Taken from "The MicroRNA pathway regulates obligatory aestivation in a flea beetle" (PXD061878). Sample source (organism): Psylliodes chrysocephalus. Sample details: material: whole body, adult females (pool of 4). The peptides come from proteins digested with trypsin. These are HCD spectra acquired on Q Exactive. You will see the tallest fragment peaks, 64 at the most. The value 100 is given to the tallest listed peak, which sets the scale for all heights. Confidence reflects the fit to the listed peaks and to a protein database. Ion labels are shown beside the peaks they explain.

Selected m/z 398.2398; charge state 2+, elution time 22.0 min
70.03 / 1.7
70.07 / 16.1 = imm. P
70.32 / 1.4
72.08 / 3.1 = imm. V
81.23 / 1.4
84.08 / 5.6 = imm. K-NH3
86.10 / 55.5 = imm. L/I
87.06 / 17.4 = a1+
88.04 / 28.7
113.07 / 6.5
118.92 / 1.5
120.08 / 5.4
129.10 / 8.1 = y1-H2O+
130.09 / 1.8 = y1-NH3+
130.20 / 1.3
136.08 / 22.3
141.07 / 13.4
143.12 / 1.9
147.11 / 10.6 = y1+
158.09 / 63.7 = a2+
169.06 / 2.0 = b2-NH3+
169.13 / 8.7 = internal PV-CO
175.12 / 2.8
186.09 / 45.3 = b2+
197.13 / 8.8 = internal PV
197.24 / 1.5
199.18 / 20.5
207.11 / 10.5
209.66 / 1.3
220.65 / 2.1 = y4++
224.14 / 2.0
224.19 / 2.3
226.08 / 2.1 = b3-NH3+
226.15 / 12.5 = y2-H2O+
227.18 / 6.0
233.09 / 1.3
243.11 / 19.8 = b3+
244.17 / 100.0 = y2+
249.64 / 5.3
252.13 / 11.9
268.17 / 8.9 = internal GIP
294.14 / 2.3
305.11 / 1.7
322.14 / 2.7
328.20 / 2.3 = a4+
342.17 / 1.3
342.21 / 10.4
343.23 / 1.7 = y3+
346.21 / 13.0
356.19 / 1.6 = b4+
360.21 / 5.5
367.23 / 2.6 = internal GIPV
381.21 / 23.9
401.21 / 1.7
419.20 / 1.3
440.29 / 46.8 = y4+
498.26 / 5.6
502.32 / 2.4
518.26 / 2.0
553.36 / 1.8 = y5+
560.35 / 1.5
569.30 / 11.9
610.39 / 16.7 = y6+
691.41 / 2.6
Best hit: NAGIPVPK
Conf.: firm, 99%
PTMs: none | Calculated monoisotopic mass: 794.4650 Da | Mass error: +0.0 ppm | Share of listed intensity explained: 66% | Backbone bonds with an ion: 6 of 7 | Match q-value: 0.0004 | Taxon: Psylliodes chrysocephalus | Neutral mass: 794.465 Da | Residues whose order the peaks leave open: N1-A2